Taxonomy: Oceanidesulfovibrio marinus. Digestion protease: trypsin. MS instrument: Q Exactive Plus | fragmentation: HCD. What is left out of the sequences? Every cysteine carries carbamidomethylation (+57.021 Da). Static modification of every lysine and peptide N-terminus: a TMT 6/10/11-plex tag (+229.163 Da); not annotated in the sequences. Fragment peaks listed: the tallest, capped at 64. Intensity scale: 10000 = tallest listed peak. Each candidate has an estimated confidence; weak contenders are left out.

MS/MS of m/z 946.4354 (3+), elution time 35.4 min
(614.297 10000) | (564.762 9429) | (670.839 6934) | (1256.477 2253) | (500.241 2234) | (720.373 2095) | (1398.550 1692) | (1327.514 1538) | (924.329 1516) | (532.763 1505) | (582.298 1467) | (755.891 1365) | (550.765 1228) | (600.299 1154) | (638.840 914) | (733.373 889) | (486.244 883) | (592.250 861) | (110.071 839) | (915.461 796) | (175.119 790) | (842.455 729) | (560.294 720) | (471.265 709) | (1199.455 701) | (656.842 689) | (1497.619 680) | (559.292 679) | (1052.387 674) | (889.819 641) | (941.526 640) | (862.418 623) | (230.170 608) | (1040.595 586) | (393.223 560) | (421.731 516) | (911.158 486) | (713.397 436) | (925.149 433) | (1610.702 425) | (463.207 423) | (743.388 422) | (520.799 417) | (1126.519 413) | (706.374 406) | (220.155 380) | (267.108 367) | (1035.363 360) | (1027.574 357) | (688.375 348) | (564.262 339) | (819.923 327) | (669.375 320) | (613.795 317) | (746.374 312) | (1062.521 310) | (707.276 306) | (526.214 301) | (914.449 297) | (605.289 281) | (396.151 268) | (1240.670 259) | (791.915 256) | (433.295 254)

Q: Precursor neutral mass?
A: Neutral mass: 2836.284 Da; formula: (m/z − 1.00728) × 3.

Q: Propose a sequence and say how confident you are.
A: QM[Oxidation]LDEHEVLVAAGFQGCDECQR - very strong

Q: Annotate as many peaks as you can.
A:
y1: 175.119
y3: 463.207
y4: 592.250
y5: 707.276
y7: 924.329
y8: 1052.387
y9: 1199.455
y10: 1256.477
y11: 1327.514
y12: 1398.550
y13: 1497.619
y14: 1610.702
b4: 733.373
b5: 862.418
b6^2: 500.241
b7^2: 564.762
b8^2: 614.297
b9^2: 670.839
b10^2: 720.373
b11^2: 755.891
b13^2: 819.923
y8-NH3: 1035.363
b4-CH4SO: 669.375
b8-H2O^2: 605.289
internal-EH: 267.108
internal-EHE: 396.151
imm(H): 110.071
tag ion: 230.170